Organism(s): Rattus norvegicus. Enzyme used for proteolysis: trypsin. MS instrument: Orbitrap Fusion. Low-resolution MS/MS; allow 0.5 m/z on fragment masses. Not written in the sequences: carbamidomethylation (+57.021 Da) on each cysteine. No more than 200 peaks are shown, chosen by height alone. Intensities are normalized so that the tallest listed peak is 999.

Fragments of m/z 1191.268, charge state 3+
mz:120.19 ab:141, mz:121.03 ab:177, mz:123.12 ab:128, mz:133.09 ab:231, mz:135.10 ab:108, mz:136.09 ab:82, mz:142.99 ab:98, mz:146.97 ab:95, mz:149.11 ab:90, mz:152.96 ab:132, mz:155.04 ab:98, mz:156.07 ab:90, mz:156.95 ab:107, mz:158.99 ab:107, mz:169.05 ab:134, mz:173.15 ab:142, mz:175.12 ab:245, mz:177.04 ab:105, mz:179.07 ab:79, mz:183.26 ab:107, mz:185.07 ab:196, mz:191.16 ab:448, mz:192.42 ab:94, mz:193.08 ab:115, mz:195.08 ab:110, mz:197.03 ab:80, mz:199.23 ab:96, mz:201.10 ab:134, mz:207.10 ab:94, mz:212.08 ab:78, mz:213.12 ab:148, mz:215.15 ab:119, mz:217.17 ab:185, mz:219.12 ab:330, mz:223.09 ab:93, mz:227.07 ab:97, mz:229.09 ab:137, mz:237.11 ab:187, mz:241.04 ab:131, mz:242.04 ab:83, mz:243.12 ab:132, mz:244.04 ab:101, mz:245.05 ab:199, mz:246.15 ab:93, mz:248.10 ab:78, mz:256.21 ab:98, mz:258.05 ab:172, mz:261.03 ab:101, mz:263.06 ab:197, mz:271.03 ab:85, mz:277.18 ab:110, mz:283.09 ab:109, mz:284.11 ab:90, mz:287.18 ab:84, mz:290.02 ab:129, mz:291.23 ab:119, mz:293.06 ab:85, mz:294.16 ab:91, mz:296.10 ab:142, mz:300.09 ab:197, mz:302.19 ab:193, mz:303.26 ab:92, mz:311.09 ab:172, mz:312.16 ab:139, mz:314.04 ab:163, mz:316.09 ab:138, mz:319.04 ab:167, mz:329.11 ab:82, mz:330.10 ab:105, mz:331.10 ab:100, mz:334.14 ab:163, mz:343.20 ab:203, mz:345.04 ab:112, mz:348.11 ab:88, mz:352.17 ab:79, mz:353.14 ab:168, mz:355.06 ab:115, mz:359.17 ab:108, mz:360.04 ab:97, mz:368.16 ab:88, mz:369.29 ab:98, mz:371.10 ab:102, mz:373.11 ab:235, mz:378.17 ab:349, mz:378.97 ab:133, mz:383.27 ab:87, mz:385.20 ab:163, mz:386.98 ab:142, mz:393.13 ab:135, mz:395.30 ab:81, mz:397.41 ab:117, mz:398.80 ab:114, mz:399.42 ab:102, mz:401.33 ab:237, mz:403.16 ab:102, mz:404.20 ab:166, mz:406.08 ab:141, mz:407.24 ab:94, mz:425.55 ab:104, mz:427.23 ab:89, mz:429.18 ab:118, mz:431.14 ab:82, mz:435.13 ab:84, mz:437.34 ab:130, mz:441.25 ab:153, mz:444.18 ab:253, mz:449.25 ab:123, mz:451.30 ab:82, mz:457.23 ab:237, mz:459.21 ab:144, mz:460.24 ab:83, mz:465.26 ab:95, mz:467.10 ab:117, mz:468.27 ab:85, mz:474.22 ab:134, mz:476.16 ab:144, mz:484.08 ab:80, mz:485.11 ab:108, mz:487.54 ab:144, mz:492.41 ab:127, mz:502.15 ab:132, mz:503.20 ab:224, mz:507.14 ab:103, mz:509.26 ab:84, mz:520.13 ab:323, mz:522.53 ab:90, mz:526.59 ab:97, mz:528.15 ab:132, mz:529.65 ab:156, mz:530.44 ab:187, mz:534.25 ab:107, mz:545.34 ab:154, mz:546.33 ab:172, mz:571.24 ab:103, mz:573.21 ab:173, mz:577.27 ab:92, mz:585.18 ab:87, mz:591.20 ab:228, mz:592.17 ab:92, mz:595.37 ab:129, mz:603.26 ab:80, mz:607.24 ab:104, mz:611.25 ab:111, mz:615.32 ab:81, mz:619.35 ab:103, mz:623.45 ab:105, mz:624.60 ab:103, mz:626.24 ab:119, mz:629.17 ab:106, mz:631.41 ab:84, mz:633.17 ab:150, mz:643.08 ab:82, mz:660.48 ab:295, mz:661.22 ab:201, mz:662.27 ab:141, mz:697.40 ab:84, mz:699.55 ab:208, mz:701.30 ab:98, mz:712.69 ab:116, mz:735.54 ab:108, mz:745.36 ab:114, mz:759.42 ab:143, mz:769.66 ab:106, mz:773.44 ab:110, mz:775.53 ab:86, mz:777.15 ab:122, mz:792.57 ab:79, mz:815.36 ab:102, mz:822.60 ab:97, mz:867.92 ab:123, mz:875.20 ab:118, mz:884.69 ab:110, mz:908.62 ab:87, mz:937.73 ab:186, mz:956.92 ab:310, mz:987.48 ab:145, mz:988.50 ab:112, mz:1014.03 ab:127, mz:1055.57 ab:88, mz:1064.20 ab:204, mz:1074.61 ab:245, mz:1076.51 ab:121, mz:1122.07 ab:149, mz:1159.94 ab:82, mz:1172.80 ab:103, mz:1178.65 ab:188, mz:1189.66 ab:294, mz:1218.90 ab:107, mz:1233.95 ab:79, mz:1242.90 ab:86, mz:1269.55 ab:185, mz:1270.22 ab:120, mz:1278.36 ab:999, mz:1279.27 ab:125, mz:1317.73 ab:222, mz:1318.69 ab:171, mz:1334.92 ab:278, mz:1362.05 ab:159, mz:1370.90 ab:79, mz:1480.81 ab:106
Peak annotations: none made
Leading candidate: no peptide assigned
Observed mass: 3570.782 Da